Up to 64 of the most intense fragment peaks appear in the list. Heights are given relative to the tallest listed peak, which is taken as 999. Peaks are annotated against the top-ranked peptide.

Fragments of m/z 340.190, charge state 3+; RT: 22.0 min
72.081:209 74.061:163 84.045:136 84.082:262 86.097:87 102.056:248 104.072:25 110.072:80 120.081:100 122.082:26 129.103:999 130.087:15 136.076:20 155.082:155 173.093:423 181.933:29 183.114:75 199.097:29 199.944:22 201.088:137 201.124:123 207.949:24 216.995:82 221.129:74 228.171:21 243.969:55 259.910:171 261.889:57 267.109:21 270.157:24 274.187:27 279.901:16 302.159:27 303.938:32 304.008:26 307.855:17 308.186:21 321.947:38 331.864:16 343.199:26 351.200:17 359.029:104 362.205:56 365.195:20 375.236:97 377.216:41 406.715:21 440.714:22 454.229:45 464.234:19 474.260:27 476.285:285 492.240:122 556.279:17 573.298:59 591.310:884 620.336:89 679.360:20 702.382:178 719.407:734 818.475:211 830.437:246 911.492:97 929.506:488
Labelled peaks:
y_2 +RV 274.187
y_3 +T 375.236
y_4 +T 476.285
y_5 +D 591.310
y_6 +K 719.407
y_7 +V 818.475
y_8++ +E 474.260
b_2 +AE 201.088
y_5-H2O 573.298
y_6-NH3 702.382
y_6-H2O++ 351.200
y_8-H2O 929.506
a_2 173.093
int VK 228.171
int VKD 343.199
imm(V) 72.081
imm(T) 74.061
imm(E-H2O) 84.045
imm(K-NH3) 84.082
imm(E) 102.056
Proposed peptide: AEVKDTTRV (99%)
Calculated mass: 1017.5455 Da; Explained intensity: 58%; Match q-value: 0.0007; Stretches of unproven order: R8-V9

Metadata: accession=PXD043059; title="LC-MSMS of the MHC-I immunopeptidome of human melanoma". Species sampled: Homo sapiens. Sample conditions: extract: MHC class I immunoprecipitated peptides. No enzymatic digestion preceded the measurement of these peptides. The data come from orbitrap.